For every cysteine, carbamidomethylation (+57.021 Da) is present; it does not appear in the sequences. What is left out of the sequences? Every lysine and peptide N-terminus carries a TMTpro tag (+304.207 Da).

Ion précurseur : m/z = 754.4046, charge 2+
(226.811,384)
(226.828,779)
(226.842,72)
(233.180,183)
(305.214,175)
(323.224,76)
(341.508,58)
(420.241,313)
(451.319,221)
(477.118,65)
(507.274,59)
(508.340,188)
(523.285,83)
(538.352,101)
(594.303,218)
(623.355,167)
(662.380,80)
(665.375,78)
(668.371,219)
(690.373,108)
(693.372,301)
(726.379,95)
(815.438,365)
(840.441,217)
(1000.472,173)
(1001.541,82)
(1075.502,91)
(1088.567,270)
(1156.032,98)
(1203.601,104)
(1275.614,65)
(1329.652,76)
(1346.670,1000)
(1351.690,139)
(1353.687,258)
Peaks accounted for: 451.319 -> y1, 508.340 -> y2, 668.371 -> y3, 815.438 -> y4, 1001.541 -> y6, 1088.567 -> y7, 420.241 -> b1, 507.274 -> b2, 594.303 -> b3, 693.372 -> b4, 840.441 -> b5, 1000.472 -> b6, 665.375 -> a4, 305.214 -> whole tag
Sequences that fit: {"DSSVFCGK": "99%"}
Mods: only the fixed ones; Chemical formula: C53[13C]14H108N12[15N]4O20S; Calculated mass: 1506.7998 Da; Mass error: -3.4 ppm; Explained intensity: 41%; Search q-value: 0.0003; Taxon: Bdellovibrio bacteriovorus; Order taken from the database: none

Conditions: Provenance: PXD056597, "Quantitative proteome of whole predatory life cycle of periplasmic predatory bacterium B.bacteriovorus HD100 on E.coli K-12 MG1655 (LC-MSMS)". The sample is from Bdellovibrio bacteriovorus HD100. Peptides were generated by digestion with trypsin. Measured on Orbitrap Fusion Lumos.